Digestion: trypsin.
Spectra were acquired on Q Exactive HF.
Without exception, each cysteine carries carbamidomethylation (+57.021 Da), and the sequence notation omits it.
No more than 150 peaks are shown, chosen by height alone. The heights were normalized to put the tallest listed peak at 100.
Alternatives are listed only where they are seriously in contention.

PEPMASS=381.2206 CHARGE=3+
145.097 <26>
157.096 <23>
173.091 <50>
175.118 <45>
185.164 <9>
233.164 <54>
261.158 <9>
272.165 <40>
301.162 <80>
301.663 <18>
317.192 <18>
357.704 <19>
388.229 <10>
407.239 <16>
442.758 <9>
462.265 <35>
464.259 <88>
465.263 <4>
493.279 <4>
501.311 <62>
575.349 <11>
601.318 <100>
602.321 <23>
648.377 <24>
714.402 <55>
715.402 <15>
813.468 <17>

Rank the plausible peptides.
{"GVTAVIHFAAR": "99%"}

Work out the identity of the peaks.
601.318 y5 | 464.259 y4 | 301.162 y5^2+ | 714.402 y6 | 173.091 int TA | 175.118 y1 | 145.097 int TA-28 | 157.096 b2 | 602.321 y5 M+1 | 357.704 y6^2+ | 317.192 y3 | 301.663 y5^2+ M+1 | 813.468 y7 | 407.239 y7^2+ | 715.402 y6 M+1 | 442.758 y8^2+ | 465.263 y4 M+1 | 493.279 y9^2+

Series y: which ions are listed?
y1, y3, y4, y5, y6, y7, y8 and y9.

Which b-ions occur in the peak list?
b2.

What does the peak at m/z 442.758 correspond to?
Ion y8^2+ is the peak at m/z 442.758: the last 8 residues (AVIHFAAR), charge 2+.